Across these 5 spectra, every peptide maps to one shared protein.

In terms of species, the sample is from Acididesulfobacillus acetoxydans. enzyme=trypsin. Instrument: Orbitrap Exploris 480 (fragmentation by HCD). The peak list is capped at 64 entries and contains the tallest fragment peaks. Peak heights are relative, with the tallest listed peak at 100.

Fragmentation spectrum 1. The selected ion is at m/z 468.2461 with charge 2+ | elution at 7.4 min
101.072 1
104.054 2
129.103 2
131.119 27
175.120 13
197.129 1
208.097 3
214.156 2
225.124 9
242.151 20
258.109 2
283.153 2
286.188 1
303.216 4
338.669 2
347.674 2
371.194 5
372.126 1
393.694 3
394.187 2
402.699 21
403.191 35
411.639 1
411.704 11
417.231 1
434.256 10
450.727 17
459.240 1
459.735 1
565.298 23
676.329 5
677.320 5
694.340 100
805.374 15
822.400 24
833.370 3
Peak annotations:
- y1 +R, 175.120
- y2 +K, 303.216
- y3 +M, 434.256
- y4 +M, 565.298
- y4++, 283.153
- y5 +E, 694.340
- y5++, 347.674
- y6 +Q, 822.400
- y6++, 411.704
- b2 +LQ, 242.151
- b3 +E, 371.194
- y2-NH3, 286.188
- y3-NH3, 417.231
- y5-H2O, 676.329
- y5-NH3, 677.320
- y5-H2O++, 338.669
- y6-NH3, 805.374
- y6-H2O++, 402.699
- y6-NH3++, 403.191
- b2-NH3, 225.124
- a2, 214.156
- precursor-H2O++, 459.240
- precursor-NH3++, 459.735
- int. QE, 258.109
- Q immonium, 101.072
- M immonium, 104.054
Top hit: LQEMMKR (99%)

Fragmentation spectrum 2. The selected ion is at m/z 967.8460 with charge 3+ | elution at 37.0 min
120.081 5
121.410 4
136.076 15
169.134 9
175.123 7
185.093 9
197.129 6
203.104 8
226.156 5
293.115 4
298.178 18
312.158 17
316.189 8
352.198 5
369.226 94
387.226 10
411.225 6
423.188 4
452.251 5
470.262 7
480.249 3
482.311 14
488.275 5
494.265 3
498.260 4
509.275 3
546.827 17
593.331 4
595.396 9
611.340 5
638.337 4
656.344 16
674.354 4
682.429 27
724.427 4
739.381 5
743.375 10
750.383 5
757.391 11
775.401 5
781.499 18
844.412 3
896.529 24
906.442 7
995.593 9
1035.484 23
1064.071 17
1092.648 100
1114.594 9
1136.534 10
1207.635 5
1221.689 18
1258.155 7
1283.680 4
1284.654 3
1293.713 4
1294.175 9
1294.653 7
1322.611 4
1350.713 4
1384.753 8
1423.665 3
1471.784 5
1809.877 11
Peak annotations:
- y3 +PPR, 369.226
- y4 +I, 482.311
- y5 +L, 595.396
- y6 +S, 682.429
- y7 +V, 781.499
- y8 +D, 896.529
- y9 +V, 995.593
- y10 +P, 1092.648
- y10++, 546.827
- y11 +E, 1221.689
- y12 +Y, 1384.753
- y13 +S, 1471.784
- y19++, 1064.071
- y20++ +T, 1114.594
- y21++ +W, 1207.635
- y22++ +T, 1258.155
- b2 +TT, 203.104
- b3 +L, 316.189
- b4 +A, 387.226
- b5 +T, 488.275
- b6 +W, 674.354
- b7 +T, 775.401
- b12, 1283.680
- b16, 1809.877
- y3-NH3, 352.198
- b2-H2O, 185.093
- b3-H2O, 298.178
- b5-H2O, 470.262
- b6-H2O, 656.344
- b7-H2O, 757.391
- b14-H2O++, 750.383
- int. PV-CO, 169.134
- int. PV, 197.129
- int. PK, 226.156
- int. YE, 293.115
- int. PVD, 312.158
- int. PVDV, 411.225
- int. PVDVS, 498.260
- int. PKGPE, 509.275
- int. PVDVSL, 611.340
- F immonium, 120.081
- Y immonium, 136.076
Top hit: TTLATWTPKGPEFSYEPVDVSLIPPR (99%)

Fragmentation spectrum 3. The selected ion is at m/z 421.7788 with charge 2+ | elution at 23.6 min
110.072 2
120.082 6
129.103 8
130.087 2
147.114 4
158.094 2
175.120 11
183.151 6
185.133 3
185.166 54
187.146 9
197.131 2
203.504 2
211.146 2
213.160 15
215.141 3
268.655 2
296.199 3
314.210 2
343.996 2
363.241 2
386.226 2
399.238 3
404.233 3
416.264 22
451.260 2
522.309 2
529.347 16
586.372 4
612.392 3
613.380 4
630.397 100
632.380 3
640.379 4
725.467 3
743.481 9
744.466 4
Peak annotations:
- y1 +R, 175.120
- y4 +GAL, 416.264
- y5 +L, 529.347
- y6 +T, 630.397
- y7 +I, 743.481
- b2 +VI, 213.160
- b3 +T, 314.210
- y1-NH3, 158.094
- y4-NH3, 399.238
- y6-H2O, 612.392
- y7-H2O, 725.467
- y7-H2O++, 363.241
- b3-H2O, 296.199
- a2, 185.166
- int. IT-CO, 187.146
- int. IT-H2O, 197.131
- int. IT, 215.141
Top hit: VITLGALR (99%)

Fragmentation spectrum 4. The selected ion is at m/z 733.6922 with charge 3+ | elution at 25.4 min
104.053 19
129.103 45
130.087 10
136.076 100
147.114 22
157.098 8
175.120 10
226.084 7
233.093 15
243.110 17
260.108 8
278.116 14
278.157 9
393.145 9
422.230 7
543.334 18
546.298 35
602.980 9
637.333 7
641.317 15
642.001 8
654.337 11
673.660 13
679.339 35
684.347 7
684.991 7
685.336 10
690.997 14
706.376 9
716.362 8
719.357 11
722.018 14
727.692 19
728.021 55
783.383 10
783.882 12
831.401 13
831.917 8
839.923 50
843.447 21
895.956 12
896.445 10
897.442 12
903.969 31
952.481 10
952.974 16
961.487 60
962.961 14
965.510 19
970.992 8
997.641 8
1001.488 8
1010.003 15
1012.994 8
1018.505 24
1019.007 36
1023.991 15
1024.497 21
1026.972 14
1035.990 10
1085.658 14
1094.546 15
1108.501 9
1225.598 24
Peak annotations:
- y1 +K, 147.114
- y2 +M, 278.157
- y8++, 546.298
- y10++ +TD, 654.337
- y12++ +EE, 783.383
- y13++ +L, 839.923
- y14++ +K, 903.969
- y14+++, 602.980
- y15++ +D, 961.487
- y16++ +N, 1018.505
- y16+++, 679.339
- b2 +YN, 278.116
- b3 +D, 393.145
- b9, 1108.501
- b14++, 895.956
- b16++ +MM, 1026.972
- y1-H2O, 129.103
- y1-NH3, 130.087
- y13-NH3++, 831.401
- y15-H2O++, 952.481
- y15-NH3++, 952.974
- y16-NH3++, 1010.003
- b2-H2O, 260.108
- precursor-H2O+++, 727.692
- precursor-NH3+++, 728.021
- M immonium, 104.053
- Y immonium, 136.076
- y12++ 13C, 783.882
- y16++ 13C, 1019.007
Top hit: YNDKLEETDRRLQEMMK (99%)

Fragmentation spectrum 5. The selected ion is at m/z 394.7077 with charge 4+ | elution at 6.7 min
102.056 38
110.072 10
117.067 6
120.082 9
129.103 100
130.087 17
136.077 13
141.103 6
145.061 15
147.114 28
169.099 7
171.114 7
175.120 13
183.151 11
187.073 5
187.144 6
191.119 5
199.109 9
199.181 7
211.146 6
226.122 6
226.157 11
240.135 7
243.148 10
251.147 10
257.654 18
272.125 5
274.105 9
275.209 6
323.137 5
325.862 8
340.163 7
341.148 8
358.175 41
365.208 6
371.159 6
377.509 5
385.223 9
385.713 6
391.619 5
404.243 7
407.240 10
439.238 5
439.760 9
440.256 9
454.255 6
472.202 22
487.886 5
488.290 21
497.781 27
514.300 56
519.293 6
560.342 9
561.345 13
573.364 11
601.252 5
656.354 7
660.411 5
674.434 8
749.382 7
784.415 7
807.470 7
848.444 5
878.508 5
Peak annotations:
- y1 +K, 147.114
- y2 +K, 275.209
- y3 +E, 404.243
- y5 +QK, 660.411
- y6 +F, 807.470
- y7 +A, 878.508
- y7++, 439.760
- y8++ +P, 488.290
- y8+++, 325.862
- b2 +TP, 199.109
- b5 +SAD, 472.202
- b6 +E, 601.252
- y1-H2O, 129.103
- y1-NH3, 130.087
- a2, 171.114
- int. SAD, 274.105
- int. PSAD, 371.159
- int. QKEK, 514.300
- E immonium, 102.056
- F immonium, 120.082
Top hit: TPSADEPAFQKEKK (99%)

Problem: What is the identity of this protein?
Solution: succinate dehydrogenase (DEACI_2530, A0A8S0X5Q6).

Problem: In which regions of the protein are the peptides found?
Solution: TPSADEPAFQKEKK (414-427), YNDKLEETDRRLQEMMK (465-481), LQEMMKR (476-482), VITLGALR (514-521), TTLATWTPKGPEFSYEPVDVSLIPPR (545-570).

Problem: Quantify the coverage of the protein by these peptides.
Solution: Coverage = 66/577 residues = 11%.